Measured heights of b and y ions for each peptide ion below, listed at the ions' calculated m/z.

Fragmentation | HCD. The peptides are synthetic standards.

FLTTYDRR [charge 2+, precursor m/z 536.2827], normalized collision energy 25
175.119, 19 (y1)
261.160, 18 (b2)
305.159, 1 (y4++)
331.220, 100 (y2)
355.683, 3 (y5++)
362.207, 9 (b3)
406.206, 19 (y6++)
446.247, 4 (y3)
462.749, 7 (y7++)
463.255, 5 (b4)
609.310, 3 (y4)
626.318, 1 (b5)
710.358, 4 (y5)
741.345, 32 (b6)
811.406, 9 (y6)
897.446, 8 (b7)
924.490, 1 (y7)

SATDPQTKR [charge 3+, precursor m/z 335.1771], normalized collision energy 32
159.076, 24 (b2)
175.119, 60 (y1)
303.214, 10 (y2)
315.190, 81 (y5++)
372.704, 4 (y6++)
404.262, 47 (y3)
532.320, 57 (y4)
629.373, 100 (y5)
744.400, 6 (y6)

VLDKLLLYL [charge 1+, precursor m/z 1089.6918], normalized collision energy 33
213.160, 22 (b2)
328.187, 20 (b3)
456.282, 35 (b4)
569.366, 100 (b5)
682.450, 87 (b6)
795.534, 53 (b7)
958.597, 16 (b8)

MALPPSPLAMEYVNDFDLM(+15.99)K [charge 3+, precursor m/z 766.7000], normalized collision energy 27
147.113, 17 (y1)
203.085, 56 (b2)
294.148, 18 (y2)
316.169, 34 (b3)
407.232, 10 (y3)
499.237, 9 (y8++)
522.259, 11 (y4)
669.328, 24 (y5)
784.355, 28 (y6)
898.398, 100 (y7)
991.966, 57 (y17++)
997.466, 26 (y8)
1138.563, 27 (b11)
1160.529, 12 (y9)
1301.627, 15 (b12)

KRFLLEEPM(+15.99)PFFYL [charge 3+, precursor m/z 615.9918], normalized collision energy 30
132.102, 63 (y1)
295.165, 60 (y2)
442.234, 2 (y3)
458.766, 4 (b7++)
507.293, 6 (b8++)
580.810, 79 (b9++)
629.337, 14 (b10++)
658.440, 2 (b5)
686.355, 3 (y5)
702.871, 71 (b11++)
776.405, 100 (b12++)
787.482, 5 (b6)
857.937, 34 (b13++)
916.525, 9 (b7)
1160.613, 11 (b9)

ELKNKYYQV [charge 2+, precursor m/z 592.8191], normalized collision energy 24
118.086, 5 (y1)
243.134, 18 (b2)
246.145, 47 (y2)
371.229, 5 (b3)
409.208, 21 (y3)
470.250, 8 (b7++)
471.756, 79 (y7++)
485.272, 8 (b4)
528.298, 80 (y8++)
534.280, 100 (b8++)
572.271, 11 (y4)
613.367, 11 (b5)
700.366, 15 (y5)
776.430, 21 (b6)
814.409, 56 (y6)
939.493, 37 (b7)
942.504, 43 (y7)
1067.552, 5 (b8)